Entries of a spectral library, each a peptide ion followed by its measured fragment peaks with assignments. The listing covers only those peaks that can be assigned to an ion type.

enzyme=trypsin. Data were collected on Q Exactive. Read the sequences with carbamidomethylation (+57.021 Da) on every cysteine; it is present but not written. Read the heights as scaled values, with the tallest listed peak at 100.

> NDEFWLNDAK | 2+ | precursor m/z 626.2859
87.056 26 a1
88.040 31 imm. D
102.056 25 imm. E
120.081 33 imm. F
129.103 45 y1-H2O
130.087 4 y1-NH3
147.113 22 y1
159.092 35 imm. W
201.124 4 y2-NH3
202.083 28 a2
212.068 4 b2-H2O
213.052 15 b2-NH3
217.083 4 internal-DE-CO
218.151 30 y2
230.078 100 b2
245.078 12 internal-DE
272.177 4 internal-WL-CO
300.171 3 internal-WL
301.115 4 internal-NDA
306.161 5 internal-FW-CO
333.178 19 y3
334.156 12 internal-FW
341.111 8 b3-H2O
342.096 17 b3-NH3
343.162 3 internal-LND
359.122 78 b3
392.146 3 internal-DEF
430.195 9 y4-NH3
447.222 51 y4
478.193 3 a4
506.190 3 b4
529.245 5 internal-WLND
560.306 77 y5
729.356 4 y6-NH3
746.385 80 y6
893.456 51 y7
1022.499 25 y8
Certainty: 0.99

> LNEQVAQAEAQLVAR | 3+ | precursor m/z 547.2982
175.121 86 y1
228.135 23 b2
246.157 53 y2
345.227 71 y3
357.181 17 b3
458.309 92 y4
485.242 20 b4
569.346 17 y5-NH3
584.311 41 b5
586.369 95 y5
657.410 100 y6
783.404 16 b7
786.456 69 y7
857.486 79 y8
Certainty: 0.99

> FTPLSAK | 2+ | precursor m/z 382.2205
70.066 18 imm. P
74.061 3 imm. T
84.082 17 imm. K-NH3
86.098 47 imm. L/I
120.082 100 imm. F
129.103 26 y1-H2O
130.087 15 y1-NH3
147.114 36 y1
183.151 8 internal-PL-CO
201.124 2 y2-NH3
211.145 8 internal-PL
218.151 6 y2
221.130 62 a2
249.125 16 b2
249.160 2 y5-H2O²⁺
258.165 36 y5²⁺
298.179 8 internal-PLS
305.184 28 y3
369.217 6 internal-PLSA
373.223 3 precursor-H2O²⁺
418.269 10 y4
497.312 3 y5-H2O
515.323 54 y5
616.366 4 y6
Certainty: 0.99